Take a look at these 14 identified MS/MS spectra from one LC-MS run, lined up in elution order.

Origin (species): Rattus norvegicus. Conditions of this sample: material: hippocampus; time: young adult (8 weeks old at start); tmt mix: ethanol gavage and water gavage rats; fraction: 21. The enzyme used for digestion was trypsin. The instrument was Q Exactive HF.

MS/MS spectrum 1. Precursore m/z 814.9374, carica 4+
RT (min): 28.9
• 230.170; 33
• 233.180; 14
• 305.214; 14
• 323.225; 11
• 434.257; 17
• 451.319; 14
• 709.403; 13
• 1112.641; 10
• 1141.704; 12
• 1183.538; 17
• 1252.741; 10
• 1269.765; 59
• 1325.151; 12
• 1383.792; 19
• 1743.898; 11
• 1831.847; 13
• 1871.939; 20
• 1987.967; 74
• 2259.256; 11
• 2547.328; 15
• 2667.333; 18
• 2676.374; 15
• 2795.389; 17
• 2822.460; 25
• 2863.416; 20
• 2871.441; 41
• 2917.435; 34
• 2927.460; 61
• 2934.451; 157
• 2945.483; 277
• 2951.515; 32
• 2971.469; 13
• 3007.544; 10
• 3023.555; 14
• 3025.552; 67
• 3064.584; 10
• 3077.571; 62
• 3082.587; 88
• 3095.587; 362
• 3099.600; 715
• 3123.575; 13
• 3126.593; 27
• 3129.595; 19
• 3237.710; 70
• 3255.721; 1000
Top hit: [TMTpro]-EGSGSSSTGEQK[TMTpro]EDQK[TMTpro]EEK[TMTpro]
Confidence in the match: highly likely, 90%
Chemical formula: C111[13C]28H230N28[15N]8O51 | Explained intensity: 7% | Bonds covered: 7 of 18 | Taxon: Rattus norvegicus
Ions assigned:
451.319,y1
709.403,y3
1141.704,y4
1269.765,y5
434.257,b1
1183.538,b10
1743.898,b12
1987.967,b14
1252.741,y5-NH3
305.214,cleaved tag

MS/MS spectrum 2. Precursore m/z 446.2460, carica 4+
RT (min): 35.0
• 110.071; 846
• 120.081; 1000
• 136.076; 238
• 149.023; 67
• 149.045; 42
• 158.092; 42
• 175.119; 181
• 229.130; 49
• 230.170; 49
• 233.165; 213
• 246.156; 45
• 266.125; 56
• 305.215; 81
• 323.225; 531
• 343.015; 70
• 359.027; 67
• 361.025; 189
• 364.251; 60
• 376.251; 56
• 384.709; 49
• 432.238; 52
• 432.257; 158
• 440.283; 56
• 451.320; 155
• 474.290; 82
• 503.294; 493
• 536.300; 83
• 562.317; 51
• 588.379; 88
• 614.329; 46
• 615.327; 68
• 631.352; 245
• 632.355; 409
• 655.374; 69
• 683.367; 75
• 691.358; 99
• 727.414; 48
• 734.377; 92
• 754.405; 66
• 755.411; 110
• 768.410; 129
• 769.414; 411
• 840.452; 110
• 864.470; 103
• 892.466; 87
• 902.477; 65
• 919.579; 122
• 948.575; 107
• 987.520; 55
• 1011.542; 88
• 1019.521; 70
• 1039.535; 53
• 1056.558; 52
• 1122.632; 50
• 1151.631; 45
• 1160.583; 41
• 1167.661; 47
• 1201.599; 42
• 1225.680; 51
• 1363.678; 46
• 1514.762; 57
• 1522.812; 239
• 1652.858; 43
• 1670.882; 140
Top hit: [TMTpro]-LFGSSFAHQASVAR
Confidence in the match: almost certain, 99%
Chemical formula: C74[13C]7H125N21[15N]2O22 | Explained intensity: 39% | Bonds covered: 7 of 13 | Taxon: Rattus norvegicus
Ions assigned:
175.119,y1
246.156,y2
432.257,y4
503.294,y5
631.352,y6
768.410,y7
384.709,y7 2+
1160.583,y11
158.092,y1-NH3
229.130,y2-NH3
614.329,y6-NH3
110.071,imm(H)
120.081,imm(F)
305.215,cleaved tag

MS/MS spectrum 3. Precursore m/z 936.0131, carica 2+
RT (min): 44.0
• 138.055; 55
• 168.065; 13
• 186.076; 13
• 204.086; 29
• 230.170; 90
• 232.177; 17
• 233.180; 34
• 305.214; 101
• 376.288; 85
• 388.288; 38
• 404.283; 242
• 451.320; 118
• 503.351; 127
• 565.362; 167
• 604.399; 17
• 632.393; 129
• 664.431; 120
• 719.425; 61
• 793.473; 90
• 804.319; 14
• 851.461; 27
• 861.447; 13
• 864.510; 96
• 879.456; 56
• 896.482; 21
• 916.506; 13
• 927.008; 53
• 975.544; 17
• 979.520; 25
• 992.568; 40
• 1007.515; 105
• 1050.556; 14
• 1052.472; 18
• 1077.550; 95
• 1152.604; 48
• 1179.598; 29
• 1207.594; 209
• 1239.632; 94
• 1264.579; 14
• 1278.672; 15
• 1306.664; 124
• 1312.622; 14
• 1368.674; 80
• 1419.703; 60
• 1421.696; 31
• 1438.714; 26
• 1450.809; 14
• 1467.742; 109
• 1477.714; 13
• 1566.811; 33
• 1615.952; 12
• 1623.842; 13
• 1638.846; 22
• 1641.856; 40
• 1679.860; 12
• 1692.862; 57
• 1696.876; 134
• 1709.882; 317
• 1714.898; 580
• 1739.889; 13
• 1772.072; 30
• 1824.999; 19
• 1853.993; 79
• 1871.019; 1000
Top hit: [TMTpro]-VVESC[Carbamidomethyl]QAEVNK[TMTpro]
Confidence in the match: almost certain, 99%
Chemical formula: C67[13C]14H137N17[15N]4O26S | Explained intensity: 63% | Bonds covered: 10 of 10
Ions assigned:
451.320,y1
565.362,y2
664.431,y3
793.473,y4
864.510,y5
992.568,y6
1152.604,y7
1239.632,y8
1368.674,y9
1467.742,y10
404.283,b1
503.351,b2
632.393,b3
719.425,b4
879.456,b5
1007.515,b6
1207.594,b8
1306.664,b9
975.544,y6-NH3
861.447,b5-H2O
376.288,a1
604.399,a3
851.461,a5
979.520,a6
1179.598,a8
1278.672,a9
927.008,precursor-H2O 2+
1871.019,precursor
305.214,cleaved tag

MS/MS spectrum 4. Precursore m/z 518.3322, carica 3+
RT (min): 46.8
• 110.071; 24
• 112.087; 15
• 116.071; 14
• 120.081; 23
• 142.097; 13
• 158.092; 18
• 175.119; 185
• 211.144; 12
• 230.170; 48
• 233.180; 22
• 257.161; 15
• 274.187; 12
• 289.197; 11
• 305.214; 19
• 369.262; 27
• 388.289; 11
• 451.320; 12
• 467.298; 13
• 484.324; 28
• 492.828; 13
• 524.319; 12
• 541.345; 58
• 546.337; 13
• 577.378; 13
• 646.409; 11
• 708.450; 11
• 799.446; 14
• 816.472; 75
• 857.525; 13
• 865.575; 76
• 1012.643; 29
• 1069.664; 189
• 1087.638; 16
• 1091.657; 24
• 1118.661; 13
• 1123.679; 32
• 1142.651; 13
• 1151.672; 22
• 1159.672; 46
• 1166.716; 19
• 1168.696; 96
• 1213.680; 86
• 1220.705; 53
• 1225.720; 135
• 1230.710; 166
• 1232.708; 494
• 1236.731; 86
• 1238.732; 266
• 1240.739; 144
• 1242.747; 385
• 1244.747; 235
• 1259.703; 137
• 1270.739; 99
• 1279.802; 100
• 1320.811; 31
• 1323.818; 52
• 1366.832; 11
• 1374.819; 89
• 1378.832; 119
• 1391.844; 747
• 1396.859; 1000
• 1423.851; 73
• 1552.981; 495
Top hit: [TMTpro]-K[TMTpro]QFGPLVR
Confidence in the match: highly likely, 90%
Chemical formula: C60[13C]14H123N15[15N]4O16 | Explained intensity: 22% | Bonds covered: 7 of 7
Ions assigned:
175.119,y1
274.187,y2
484.324,y4
541.345,y5
816.472,y7
369.262,b1 2+
865.575,b2
1012.643,b3
1069.664,b4
1166.716,b5
1279.802,b6
158.092,y1-NH3
257.161,y2-NH3
467.298,y4-NH3
524.319,y5-NH3
799.446,y7-NH3
1552.981,precursor
112.087,imm(R-NH3)
120.081,imm(F)
305.214,cleaved tag

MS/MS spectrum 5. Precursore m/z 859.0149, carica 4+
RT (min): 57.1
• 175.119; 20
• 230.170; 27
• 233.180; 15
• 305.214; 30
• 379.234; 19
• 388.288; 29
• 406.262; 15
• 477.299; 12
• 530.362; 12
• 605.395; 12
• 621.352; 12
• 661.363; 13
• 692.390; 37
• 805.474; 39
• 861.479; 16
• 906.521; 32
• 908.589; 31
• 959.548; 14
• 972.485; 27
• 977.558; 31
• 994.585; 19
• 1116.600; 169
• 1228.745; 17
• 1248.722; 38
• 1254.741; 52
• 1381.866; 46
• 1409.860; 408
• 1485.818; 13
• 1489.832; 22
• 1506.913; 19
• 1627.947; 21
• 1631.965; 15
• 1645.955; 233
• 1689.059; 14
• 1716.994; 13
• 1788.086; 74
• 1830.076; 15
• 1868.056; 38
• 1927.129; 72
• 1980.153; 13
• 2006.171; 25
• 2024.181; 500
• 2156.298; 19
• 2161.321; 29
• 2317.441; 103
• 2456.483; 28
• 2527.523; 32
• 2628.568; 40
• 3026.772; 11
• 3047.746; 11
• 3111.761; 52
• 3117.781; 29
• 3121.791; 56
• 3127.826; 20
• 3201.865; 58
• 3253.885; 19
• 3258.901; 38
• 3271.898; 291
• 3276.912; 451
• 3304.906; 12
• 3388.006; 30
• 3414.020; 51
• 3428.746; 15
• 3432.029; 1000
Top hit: [TMTpro]-TASGALTAK[TMTpro]PPLAPK[TMTpro]PGTTVASGVTAR
Confidence in the match: almost certain, 99%
Chemical formula: C134[13C]21H265N35[15N]6O44 | Explained intensity: 47% | Bonds covered: 16 of 26 | Taxon: Rattus norvegicus
Ions assigned:
175.119,y1
661.363,y7
861.479,y9
1116.600,y12
1645.955,y14
1716.994,y15
1830.076,y16
1927.129,y17
2024.181,y18
2456.483,y19
1228.745,y19 2+
2527.523,y20
2628.568,y21
406.262,b1
477.299,b2
621.352,b4
692.390,b5
805.474,b6
906.521,b7
977.558,b8
1409.860,b9
1506.913,b10
1788.086,b13
2317.441,b15
3258.901,b26
1627.947,y14-H2O
2006.171,y18-H2O
959.548,b8-H2O
1381.866,a9
379.234,internal PPLA
530.362,internal K[TMTpro]P
605.395,internal TAK[TMTpro]
908.589,internal PPLAPK[TMTpro]
305.214,cleaved tag

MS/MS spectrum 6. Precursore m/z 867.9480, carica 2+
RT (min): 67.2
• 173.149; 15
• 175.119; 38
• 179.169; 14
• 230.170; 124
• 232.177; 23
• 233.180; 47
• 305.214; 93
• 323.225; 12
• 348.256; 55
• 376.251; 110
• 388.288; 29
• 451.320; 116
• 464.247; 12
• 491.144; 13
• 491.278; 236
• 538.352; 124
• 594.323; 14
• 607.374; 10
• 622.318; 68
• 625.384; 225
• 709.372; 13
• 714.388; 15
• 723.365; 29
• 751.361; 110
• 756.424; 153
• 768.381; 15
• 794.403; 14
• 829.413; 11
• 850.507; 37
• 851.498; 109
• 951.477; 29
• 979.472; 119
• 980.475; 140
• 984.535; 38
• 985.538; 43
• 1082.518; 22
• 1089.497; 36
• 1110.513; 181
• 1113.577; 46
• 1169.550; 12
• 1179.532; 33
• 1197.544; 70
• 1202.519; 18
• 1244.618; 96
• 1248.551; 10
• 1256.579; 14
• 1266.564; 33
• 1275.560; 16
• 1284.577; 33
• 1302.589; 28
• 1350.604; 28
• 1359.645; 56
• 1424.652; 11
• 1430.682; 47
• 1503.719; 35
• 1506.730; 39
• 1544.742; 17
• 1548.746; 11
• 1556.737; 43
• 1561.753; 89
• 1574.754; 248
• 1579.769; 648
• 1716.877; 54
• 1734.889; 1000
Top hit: [TMTpro]-ADMEDLMSSK[TMTpro]
Confidence in the match: almost certain, 99%
Chemical formula: C60[13C]14H125N13[15N]4O25S2 | Explained intensity: 66% | Bonds covered: 8 of 9 | Taxon: Rattus norvegicus
Ions assigned:
451.320,y1
538.352,y2
625.384,y3
756.424,y4
984.535,y6
1113.577,y7
1244.618,y8
1359.645,y9
376.251,b1
491.278,b2
622.318,b3
751.361,b4
979.472,b6
1110.513,b7
1197.544,b8
1284.577,b9
607.374,y3-H2O
851.498,y5-H2O
1179.532,b8-H2O
1266.564,b9-H2O
348.256,a1
594.323,a3
723.365,a4
951.477,a6
1082.518,a7
1169.550,a8
1256.579,a9
1734.889,precursor
491.144,internal DMED
305.214,cleaved tag
980.475,b6 iso1
985.538,y6 iso1

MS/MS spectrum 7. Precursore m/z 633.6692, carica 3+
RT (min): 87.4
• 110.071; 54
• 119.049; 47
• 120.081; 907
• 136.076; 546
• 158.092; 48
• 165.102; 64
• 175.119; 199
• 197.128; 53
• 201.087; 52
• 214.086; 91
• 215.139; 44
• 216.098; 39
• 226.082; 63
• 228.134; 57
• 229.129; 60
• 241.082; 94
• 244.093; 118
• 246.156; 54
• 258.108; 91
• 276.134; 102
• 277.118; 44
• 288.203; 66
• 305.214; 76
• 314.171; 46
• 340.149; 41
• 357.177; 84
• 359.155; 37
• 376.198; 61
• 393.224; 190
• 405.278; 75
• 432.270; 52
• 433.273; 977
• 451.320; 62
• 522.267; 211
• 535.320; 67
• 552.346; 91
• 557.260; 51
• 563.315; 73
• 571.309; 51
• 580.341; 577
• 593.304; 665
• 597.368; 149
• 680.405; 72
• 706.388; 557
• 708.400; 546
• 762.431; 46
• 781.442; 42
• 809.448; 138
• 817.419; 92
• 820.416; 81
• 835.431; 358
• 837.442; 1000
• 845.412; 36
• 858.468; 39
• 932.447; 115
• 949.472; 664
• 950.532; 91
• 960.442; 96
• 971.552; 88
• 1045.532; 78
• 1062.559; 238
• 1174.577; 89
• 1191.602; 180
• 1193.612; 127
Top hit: [TMTpro]-QFQELNELAEFAR
Confidence in the match: almost certain, 99%
Chemical formula: C79[13C]7H132N20[15N]2O26 | Explained intensity: 83% | Bonds covered: 12 of 12
Ions assigned:
175.119,y1
246.156,y2
393.224,y3
522.267,y4
593.304,y5
706.388,y6
835.431,y7
949.472,y8
1062.559,y9
1191.602,y10
433.273,b1
580.341,b2
708.400,b3
837.442,b4
950.532,b5
1193.612,b7
158.092,y1-NH3
229.129,y2-NH3
376.198,y3-NH3
817.419,y7-H2O
932.447,y8-NH3
1045.532,y9-NH3
1174.577,y10-NH3
563.315,b2-NH3
820.416,b4-NH3
405.278,a1
552.346,a2
680.405,a3
809.448,a4
201.087,internal AE
216.098,internal NE-CO
226.082,internal NE-H2O
228.134,internal LN
244.093,internal NE
258.108,internal QE
276.134,internal FQ
277.118,internal EF
314.171,internal ELA
357.177,internal ELN
120.081,imm(F)
305.214,cleaved tag

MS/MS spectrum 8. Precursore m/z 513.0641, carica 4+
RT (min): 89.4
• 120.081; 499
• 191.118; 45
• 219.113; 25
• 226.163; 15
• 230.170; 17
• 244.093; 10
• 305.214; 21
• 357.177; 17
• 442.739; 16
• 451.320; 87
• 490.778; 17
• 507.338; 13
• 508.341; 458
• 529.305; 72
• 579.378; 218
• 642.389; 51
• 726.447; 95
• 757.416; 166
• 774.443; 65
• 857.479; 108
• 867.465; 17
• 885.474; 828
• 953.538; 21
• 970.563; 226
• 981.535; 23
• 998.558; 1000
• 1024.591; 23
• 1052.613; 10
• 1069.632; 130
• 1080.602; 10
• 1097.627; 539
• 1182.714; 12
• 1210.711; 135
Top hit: [TMTpro]-SHIDQLVLIFAGK[TMTpro]
Confidence in the match: almost certain, 99%
Chemical formula: C83[13C]14H159N19[15N]4O24 | Explained intensity: 97% | Bonds covered: 11 of 12 | Taxon: Rattus norvegicus
Ions assigned:
451.320,y1
226.163,y1 2+
508.341,y2
579.378,y3
726.447,y4
529.305,b2
642.389,b3
757.416,b4
885.474,b5
998.558,b6
1097.627,b7
1210.711,b8
867.465,b5-H2O
981.535,b6-NH3
490.778,b6-H2O 2+
1080.602,b7-NH3
857.479,a5
970.563,a6
1069.632,a7
1182.714,a8
191.118,internal FA-CO
219.113,internal FA
244.093,internal DQ
357.177,internal IDQ
120.081,imm(F)
305.214,cleaved tag

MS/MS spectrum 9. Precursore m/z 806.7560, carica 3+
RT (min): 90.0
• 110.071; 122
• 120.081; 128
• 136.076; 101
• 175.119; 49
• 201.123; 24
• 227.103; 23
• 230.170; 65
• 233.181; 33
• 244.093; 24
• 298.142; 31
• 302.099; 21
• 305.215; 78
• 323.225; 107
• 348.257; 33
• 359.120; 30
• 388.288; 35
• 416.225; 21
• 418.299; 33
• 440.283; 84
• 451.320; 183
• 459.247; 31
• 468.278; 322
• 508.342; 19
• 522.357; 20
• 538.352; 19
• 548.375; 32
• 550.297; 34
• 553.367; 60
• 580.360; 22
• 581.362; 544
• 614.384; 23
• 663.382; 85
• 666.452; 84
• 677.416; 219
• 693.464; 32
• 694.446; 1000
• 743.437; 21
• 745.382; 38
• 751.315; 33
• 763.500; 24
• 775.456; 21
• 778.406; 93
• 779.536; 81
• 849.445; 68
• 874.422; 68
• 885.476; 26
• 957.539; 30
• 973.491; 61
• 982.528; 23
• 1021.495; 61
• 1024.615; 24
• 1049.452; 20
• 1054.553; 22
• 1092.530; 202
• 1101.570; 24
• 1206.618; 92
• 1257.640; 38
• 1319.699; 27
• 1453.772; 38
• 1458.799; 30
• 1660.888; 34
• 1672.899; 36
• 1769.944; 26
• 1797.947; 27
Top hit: [TMTpro]-NMIDAGDALIYMEPEK[TMTpro]
Confidence in the match: almost certain, 99%
Chemical formula: C94[13C]14H174N20[15N]4O33S2 | Explained intensity: 24% | Bonds covered: 9 of 15 | Taxon: Rattus norvegicus
Ions assigned:
451.320,y1
580.360,y2
677.416,y3
550.297,b2
663.382,b3
778.406,b4
849.445,b5
1021.495,b7
1092.530,b8
244.093,internal DAG
359.120,internal DAGD
136.076,imm(Y)
305.215,cleaved tag

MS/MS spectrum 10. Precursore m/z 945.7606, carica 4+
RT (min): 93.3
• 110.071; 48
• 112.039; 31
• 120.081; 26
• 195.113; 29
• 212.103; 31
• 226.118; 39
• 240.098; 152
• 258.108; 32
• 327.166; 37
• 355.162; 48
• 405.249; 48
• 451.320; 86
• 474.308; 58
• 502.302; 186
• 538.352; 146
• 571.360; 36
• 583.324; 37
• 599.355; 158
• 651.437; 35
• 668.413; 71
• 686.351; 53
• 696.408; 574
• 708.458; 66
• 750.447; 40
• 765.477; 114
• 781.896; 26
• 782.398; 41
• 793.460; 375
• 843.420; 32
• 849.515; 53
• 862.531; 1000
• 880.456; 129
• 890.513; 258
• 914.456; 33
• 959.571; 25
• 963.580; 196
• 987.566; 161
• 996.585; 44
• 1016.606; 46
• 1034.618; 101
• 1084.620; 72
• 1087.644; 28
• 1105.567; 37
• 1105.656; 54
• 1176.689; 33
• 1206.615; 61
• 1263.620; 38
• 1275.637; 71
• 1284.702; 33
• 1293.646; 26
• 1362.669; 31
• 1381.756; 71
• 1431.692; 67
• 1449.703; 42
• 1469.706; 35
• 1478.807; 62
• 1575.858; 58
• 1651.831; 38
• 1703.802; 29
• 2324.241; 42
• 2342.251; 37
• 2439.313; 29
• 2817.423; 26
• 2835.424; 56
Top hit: [Acetyl]-SQPPPPPPLPPPPPPPEAPQTSSSLAAAATPGGLSK[TMTpro]
Confidence in the match: highly likely, 90%
Chemical formula: C166[13C]7H272N40[15N]2O52 | Explained intensity: 48% | Bonds covered: 14 of 35 | Taxon: Rattus norvegicus
Ions assigned:
451.320,y1
538.352,y2
651.437,y3
708.458,y4
765.477,y5
862.531,y6
963.580,y7
1034.618,y8
1105.656,y9
1176.689,y10
2342.251,y22
2439.313,y23
258.108,b2
355.162,b3
2817.423,b29
1016.606,y8-H2O
1087.644,y9-H2O
2324.241,y22-H2O
240.098,b2-H2O
327.166,a3
212.103,internal PGG
405.249,internal PPPL
502.302,internal PPPPL
583.324,internal PPPPPP
599.355,internal PPPPPL

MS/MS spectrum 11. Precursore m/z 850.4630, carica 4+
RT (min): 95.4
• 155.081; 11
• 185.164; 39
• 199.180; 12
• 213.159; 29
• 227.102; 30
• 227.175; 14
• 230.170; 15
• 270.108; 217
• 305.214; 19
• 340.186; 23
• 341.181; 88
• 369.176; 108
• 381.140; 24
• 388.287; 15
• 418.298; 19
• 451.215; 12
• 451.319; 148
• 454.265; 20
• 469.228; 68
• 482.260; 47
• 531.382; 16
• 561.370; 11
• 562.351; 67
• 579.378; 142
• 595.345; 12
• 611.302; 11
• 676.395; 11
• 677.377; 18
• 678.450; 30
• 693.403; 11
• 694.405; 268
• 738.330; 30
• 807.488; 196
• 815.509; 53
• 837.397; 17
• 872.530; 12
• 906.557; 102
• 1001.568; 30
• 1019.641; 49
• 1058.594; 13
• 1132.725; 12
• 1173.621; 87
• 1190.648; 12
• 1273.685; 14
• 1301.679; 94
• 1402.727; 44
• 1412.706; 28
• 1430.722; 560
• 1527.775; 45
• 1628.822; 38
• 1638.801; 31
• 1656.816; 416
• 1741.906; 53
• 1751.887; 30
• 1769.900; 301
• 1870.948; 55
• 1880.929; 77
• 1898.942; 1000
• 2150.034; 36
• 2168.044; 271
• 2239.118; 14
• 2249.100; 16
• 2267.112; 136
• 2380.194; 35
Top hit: [TMTpro]-ILFHGEGDQEPELEPGDVIIVLDQK[TMTpro]
Confidence in the match: almost certain, 99%
Chemical formula: C141[13C]14H246N32[15N]4O48 | Explained intensity: 95% | Bonds covered: 22 of 24 | Taxon: Rattus norvegicus
Ions assigned:
451.319,y1
579.378,y2
694.405,y3
807.488,y4
906.557,y5
1019.641,y6
1132.725,y7
418.298,b1
531.382,b2
678.450,b3
815.509,b4
872.530,b5
1001.568,b6
1058.594,b7
1173.621,b8
1301.679,b9
1430.722,b10
1527.775,b11
1656.816,b12
1769.900,b13
1898.942,b14
2168.044,b17
2267.112,b18
2380.194,b19
561.370,y2-H2O
562.351,y2-NH3
676.395,y3-H2O
677.377,y3-NH3
1412.706,b10-H2O
1638.801,b12-H2O
1751.887,b13-H2O
1880.929,b14-H2O
2150.034,b17-H2O
2249.100,b18-H2O
1273.685,a9
1402.727,a10
1628.822,a12
1741.906,a13
1870.948,a14
2239.118,a18
155.081,internal PG
185.164,internal VI-CO
199.180,internal II-CO
213.159,internal VI
227.102,internal EP
227.175,internal II
270.108,internal PGD
340.186,internal PEL
369.176,internal PGDV
469.228,internal EPEL
482.260,internal PGDVI
595.345,internal PGDVII
305.214,cleaved tag

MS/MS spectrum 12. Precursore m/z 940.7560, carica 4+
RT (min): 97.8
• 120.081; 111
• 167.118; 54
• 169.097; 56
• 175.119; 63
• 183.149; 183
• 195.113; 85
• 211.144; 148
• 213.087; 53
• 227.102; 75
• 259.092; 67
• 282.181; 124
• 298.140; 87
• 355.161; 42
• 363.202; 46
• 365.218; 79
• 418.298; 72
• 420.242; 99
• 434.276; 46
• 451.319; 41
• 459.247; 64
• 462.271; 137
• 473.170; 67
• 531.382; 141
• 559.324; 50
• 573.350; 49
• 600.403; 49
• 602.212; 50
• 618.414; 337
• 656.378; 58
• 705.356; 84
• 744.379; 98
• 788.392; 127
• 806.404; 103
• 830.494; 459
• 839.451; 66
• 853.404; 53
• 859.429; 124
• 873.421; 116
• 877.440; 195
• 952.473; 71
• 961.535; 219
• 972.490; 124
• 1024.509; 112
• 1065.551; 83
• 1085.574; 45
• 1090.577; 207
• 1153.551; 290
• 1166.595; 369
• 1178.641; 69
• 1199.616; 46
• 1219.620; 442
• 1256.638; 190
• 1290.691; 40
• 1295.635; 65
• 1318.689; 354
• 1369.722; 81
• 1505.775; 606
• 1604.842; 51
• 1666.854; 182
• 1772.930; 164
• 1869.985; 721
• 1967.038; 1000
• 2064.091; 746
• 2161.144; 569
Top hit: [TMTpro]-LLSPDMEEVPIAPPPPPAVPLEPTEHEWLVR
Confidence in the match: almost certain, 99%
Chemical formula: C168[13C]7H272N38[15N]2O49S | Explained intensity: 76% | Bonds covered: 20 of 30 | Taxon: Rattus norvegicus
Ions assigned:
175.119,y1
573.350,y4
839.451,y6
1166.595,y9
1295.635,y10
1505.775,y12
1604.842,y13
1772.930,y15
1869.985,y16
1967.038,y17
2064.091,y18
2161.144,y19
418.298,b1
531.382,b2
618.414,b3
830.494,b5
961.535,b6
1090.577,b7
1219.620,b8
1318.689,b9
744.379,y12-H2O 2+
600.403,b3-H2O
1290.691,a9
167.118,internal PP-CO
169.097,internal AP
183.149,internal PI-CO
195.113,internal PP
211.144,internal PI
213.087,internal PD
227.102,internal EP
259.092,internal EE
282.181,internal PIA
363.202,internal APPP
365.218,internal PPAV
462.271,internal PPPAV
473.170,internal PDME
559.324,internal PPPPAV
602.212,internal PDMEE

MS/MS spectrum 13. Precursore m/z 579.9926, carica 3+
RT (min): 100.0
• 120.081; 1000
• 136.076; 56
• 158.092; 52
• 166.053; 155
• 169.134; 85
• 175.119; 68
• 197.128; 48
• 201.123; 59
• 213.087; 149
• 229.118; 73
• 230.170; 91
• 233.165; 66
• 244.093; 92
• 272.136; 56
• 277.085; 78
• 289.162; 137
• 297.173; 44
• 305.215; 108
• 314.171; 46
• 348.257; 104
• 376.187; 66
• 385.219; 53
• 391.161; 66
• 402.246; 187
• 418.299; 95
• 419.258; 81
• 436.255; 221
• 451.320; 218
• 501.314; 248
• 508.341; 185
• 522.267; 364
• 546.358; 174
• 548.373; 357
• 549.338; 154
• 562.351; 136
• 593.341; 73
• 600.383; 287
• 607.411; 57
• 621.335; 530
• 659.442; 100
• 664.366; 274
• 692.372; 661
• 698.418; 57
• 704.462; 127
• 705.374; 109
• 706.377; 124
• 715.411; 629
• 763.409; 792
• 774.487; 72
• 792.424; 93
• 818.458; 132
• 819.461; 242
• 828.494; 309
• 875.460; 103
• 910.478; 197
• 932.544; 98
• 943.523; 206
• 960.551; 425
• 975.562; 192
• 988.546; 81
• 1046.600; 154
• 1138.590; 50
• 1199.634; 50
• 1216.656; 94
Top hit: [TMTpro]-GC[Carbamidomethyl]VAAFLDVVIGGR
Confidence in the match: almost certain, 99%
Chemical formula: C71[13C]7H129N19[15N]2O21S | Explained intensity: 56% | Bonds covered: 11 of 13 | Taxon: Rattus norvegicus
Ions assigned:
175.119,y1
289.162,y3
402.246,y4
501.314,y5
600.383,y6
715.411,y7
828.494,y8
975.562,y9
1046.600,y10
522.267,b2
621.335,b3
692.372,b4
763.409,b5
910.478,b6
1138.590,b8
158.092,y1-NH3
272.136,y3-NH3
385.219,y4-NH3
593.341,a3
201.123,internal LD-CO
229.118,internal LD
314.171,internal DVV
376.187,internal FLD
120.081,imm(F)
305.215,cleaved tag

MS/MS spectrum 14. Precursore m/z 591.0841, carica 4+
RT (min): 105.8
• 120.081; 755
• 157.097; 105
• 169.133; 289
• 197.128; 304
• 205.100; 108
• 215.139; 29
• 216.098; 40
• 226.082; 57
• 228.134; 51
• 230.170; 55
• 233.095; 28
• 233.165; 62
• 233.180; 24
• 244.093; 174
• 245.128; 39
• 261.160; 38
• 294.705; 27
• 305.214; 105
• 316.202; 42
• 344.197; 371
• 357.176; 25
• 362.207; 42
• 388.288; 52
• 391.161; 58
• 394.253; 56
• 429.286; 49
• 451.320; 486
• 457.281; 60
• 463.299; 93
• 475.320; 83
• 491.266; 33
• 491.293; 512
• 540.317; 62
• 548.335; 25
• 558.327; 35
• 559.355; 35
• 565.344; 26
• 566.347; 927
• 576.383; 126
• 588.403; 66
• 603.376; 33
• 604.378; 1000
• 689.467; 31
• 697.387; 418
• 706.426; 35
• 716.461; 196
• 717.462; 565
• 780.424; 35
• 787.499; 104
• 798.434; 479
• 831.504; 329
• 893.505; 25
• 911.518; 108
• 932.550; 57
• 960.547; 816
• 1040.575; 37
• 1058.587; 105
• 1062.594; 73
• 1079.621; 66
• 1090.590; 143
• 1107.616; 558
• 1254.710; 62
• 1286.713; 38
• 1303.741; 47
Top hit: [TMTpro]-WLLNEFPVFITMDK[TMTpro]
Confidence in the match: almost certain, 99%
Chemical formula: C101[13C]14H175N19[15N]4O27S | Explained intensity: 90% | Bonds covered: 12 of 13 | Taxon: Rattus norvegicus
Ions assigned:
451.320,y1
566.347,y2
697.387,y3
798.434,y4
911.518,y5
1058.587,y6
1254.710,y8
491.293,b1
604.378,b2
717.462,b3
831.504,b4
960.547,b5
1107.616,b6
1303.741,b8
548.335,y2-H2O
780.424,y4-H2O
893.505,y5-H2O
1040.575,y6-H2O
1090.590,b6-NH3
1286.713,b8-NH3
463.299,a1
576.383,a2
689.467,a3
932.550,a5
1079.621,a6
169.133,internal PV-CO
197.128,internal PV
205.100,internal TM-CO
215.139,internal IT
216.098,internal NE-CO
226.082,internal NE-H2O
228.134,internal LN
233.095,internal TM
233.165,internal FI-CO
244.093,internal NE
245.128,internal FP
261.160,internal FI
344.197,internal FPV
357.176,internal LNE
362.207,internal FIT
391.161,internal NEF
457.281,internal PVFI
491.266,internal FPVF
558.327,internal PVFIT
120.081,imm(F)
305.214,cleaved tag